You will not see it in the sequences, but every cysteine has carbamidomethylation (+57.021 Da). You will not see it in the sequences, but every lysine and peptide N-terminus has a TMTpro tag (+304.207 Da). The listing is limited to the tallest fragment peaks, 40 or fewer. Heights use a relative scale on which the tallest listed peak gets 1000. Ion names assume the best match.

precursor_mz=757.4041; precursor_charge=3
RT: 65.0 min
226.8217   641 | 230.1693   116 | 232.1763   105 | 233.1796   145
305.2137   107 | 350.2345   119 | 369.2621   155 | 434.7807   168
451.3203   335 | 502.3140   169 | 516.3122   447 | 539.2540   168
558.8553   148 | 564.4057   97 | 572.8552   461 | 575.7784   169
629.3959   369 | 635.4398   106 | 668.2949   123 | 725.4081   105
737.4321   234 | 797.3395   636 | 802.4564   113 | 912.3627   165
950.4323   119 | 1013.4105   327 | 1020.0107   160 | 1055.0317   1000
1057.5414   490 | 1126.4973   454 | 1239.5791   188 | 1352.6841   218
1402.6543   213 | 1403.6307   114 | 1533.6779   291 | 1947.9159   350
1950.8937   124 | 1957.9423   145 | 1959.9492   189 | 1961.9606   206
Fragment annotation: y4 539.2540; y5 668.2949; y6 797.3395; y7 912.3627; y8 1013.4105; y9 1126.4973; y10 1239.5791; y11 1402.6543; y12 1533.6779; b1^2 369.2621; b2^2 434.7807; b3^2 516.3122; b4^2 572.8552; b5^2 629.3959; b7^2 737.4321; cleaved tag 305.2137
ID: KMYILTDEENSYR
Reliability: firm
Alternatives: none found
Monoisotopic mass: 2269.1910 Da
Matched intensity: 45%
Backbone bonds with an ion: 9 of 12
Protein: HD-GYP domain-containing protein (Bd1817, Q6MM30)
Precursor neutral mass: 2269.190 Da

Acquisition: Species: Bdellovibrio bacteriovorus HD100. Experimental condition: strain: HD100 and K-12 MG1655; material: cell pellet; genotype: wild type; medium: Ca/HEPES buffer. The protein sample was treated with trypsin for digestion. The data come from Orbitrap Fusion Lumos.